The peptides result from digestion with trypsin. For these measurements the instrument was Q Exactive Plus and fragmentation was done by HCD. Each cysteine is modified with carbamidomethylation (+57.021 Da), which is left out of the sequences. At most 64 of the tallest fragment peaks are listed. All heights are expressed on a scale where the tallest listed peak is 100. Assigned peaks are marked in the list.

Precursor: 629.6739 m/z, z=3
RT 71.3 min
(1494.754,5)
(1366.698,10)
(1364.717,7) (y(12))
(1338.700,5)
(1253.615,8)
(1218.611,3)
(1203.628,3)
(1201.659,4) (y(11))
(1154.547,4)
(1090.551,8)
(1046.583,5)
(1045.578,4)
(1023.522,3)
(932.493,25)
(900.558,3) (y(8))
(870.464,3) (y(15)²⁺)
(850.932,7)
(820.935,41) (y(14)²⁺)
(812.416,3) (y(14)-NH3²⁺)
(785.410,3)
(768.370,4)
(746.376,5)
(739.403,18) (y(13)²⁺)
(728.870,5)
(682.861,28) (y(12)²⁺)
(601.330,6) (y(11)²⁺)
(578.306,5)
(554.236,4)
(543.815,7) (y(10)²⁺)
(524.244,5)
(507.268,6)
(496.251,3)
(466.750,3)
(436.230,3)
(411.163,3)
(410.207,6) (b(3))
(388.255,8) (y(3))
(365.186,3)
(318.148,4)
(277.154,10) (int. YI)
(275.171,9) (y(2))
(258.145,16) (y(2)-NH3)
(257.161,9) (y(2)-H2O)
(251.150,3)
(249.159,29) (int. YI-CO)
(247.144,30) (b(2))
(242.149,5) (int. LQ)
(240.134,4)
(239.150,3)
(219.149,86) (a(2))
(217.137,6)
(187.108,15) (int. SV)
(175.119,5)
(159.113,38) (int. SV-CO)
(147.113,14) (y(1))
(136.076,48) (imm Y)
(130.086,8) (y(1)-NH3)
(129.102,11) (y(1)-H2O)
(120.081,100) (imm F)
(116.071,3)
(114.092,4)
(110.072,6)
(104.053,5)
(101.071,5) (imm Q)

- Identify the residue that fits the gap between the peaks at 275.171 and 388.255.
  They sit 113.084 apart, and that matches leucine or isoleucine (L/I) (residue mass 113.084).

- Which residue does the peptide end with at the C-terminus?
  Residue: lysine (K).

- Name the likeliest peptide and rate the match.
  FVYIYDADRGLSVLQK
Confidence in the match: 0.99

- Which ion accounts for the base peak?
  The m/z 120.081 peak is imm F, meaning the immonium ion of phenylalanine.

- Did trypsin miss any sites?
  The number of missed sites is 1: after R9.

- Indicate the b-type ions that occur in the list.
  b2 and b3.

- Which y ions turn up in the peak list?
  y1, y2, y3, y8, y10, y11, y12, y13, y14 and y15.